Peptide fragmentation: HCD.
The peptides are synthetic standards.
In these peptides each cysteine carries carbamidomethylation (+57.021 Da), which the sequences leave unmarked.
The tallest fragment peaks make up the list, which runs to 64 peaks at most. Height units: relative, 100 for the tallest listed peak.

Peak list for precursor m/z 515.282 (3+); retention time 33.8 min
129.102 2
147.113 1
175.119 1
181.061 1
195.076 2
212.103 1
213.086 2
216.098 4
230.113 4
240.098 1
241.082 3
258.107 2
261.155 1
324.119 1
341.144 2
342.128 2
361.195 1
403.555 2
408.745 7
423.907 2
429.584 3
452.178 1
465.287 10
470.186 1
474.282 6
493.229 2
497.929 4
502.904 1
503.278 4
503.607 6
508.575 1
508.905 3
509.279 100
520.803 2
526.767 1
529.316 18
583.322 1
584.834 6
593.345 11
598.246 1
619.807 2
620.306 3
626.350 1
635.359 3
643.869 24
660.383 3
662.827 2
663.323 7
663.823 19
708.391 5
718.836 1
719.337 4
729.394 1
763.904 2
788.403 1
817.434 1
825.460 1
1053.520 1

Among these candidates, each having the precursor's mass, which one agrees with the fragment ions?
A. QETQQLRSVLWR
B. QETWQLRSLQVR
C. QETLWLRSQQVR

QETQQLRSVLWR, labeled A.

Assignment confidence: high, 99%
Identified fragments: y1 (175.119) | a2 (230.113) | b2-H2O (240.098) | b2-NH3 (241.082) | b2 (258.107) | b3-H2O (341.144) | b3-NH3 (342.128) | y2 (361.195) | y6 2+ (408.745) | y10 3+ (429.584) | y7 2+ (465.287) | b4-NH3 (470.186) | y3 (474.282) | prec-H2O 3+ (509.279) | y8-NH3 2+ (520.803) | y8 2+ (529.316) | b10-H2O 2+ (583.322) | y9-NH3 2+ (584.834) | y9 2+ (593.345) | b5-NH3 (598.246) | y10-NH3 2+ (635.359) | y10 2+ (643.869) | y5 (660.383) | y11 2+ (708.391)